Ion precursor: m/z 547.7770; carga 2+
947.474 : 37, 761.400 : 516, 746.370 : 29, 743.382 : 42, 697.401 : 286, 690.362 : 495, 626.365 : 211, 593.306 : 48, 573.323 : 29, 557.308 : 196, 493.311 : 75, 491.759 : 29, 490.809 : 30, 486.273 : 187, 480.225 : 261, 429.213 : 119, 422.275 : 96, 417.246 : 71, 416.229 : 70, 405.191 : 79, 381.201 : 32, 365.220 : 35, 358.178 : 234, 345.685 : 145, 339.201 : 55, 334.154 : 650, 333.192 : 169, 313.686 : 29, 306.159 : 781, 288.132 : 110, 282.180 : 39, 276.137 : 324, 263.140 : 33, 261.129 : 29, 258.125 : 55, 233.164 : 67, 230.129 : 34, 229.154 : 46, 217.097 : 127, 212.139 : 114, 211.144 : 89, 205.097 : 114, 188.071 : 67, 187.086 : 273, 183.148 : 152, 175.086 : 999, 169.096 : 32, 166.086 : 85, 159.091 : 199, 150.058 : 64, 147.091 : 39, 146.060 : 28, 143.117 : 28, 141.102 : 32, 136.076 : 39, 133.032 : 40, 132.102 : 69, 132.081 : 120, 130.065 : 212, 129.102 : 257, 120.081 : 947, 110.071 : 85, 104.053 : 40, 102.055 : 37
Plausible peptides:
1. FWAPIM[+15.9949]KW (prob. 99%)
Elemental formula: C56H75N11O10S
Calculated mass: 1093.5419 Da
Error: -2.2 ppm
Matched intensity: 66%
Protein: Mitochondrial pyruvate carrier 2 (MPC2, O95563)
Taxon: Homo sapiens
Neutral mass: 1093.539 Da
Order not shown by the fragments: none
Labelled peaks: 120.081 Imm-F, 306.159 a2, 334.154 b2, 761.400 y6, 690.362 y5, 276.137 internal M[+15.9949]K, 697.401 y6-CH4SO, 187.086 y1-H2O, 480.225 y3, 358.178 internal PIM[+15.9949], 626.365 y5-CH4SO, 159.091 Imm-W, 486.273 internal PIM[+15.9949]K, 333.192 y2, 183.148 internal PI-CO, 345.685 y5^2+, 429.213 internal APIM[+15.9949], 205.097 y1, 211.144 internal PI, 405.191 b3, 416.229 y3-CH4SO, 258.125 internal WA, 593.306 y4, 104.053 Imm-M, 282.180 internal API, 947.474 y7, 230.129 internal WA-CO, 141.102 internal AP-CO, 169.096 internal AP, 381.201 y6^2+, 313.686 y5-CH4SO^2+

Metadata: The analysed material came from Homo sapiens. Sample conditions: material: prefrontal cortex, sarkosyl-insoluble filament extract; clinical group: FTLD-TDP type C; extract: sarkosyl-insoluble, chymotrypsin digest; fraction: 5. Proteolytic enzyme: chymotrypsin. The instrument was Q Exactive Plus, and the fragmentation method was HCD.